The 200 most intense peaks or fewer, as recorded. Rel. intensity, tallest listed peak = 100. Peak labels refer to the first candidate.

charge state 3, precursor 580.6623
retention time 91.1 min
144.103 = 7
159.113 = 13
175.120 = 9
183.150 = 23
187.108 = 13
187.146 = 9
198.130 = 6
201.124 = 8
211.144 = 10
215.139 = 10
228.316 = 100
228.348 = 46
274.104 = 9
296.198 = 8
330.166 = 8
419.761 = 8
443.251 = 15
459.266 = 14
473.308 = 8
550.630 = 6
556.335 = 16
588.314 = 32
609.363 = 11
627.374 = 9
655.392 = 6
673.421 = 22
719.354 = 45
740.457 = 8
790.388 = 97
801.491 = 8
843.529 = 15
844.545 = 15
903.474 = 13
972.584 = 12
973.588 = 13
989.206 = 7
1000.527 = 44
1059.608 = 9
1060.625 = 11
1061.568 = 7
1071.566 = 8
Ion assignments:
175.120	y1+ +R
459.266	y4+ +NGL
588.314	y5+ +E
719.354	y6+ +M
790.388	y7+ +A
903.474	y8+ +I
1000.527	y9+ +P
1071.566	y10+ +A
215.139	b2+ +IT
443.251	b4+ +VE
556.335	b5+ +L
740.457	b7+ +IA
296.198	b3-H2O+
187.146	a2+
183.150	internal PI-CO
201.124	internal TV
211.144	internal PI
330.166	internal TVE
Hits: {"ITVELIAPIAMENGLR": "confident, 99%"}
Modifications: none
Share of listed intensity explained: 51%
Taxon: Kingella kingae
Residues whose order the peaks leave open: I1-T2, V3-E4, N13-L15

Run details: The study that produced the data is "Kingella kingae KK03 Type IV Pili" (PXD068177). Organism: Kingella kingae PYKK081. The proteins underwent trypsin digestion. Instrument of acquisition: Orbitrap Exploris 480.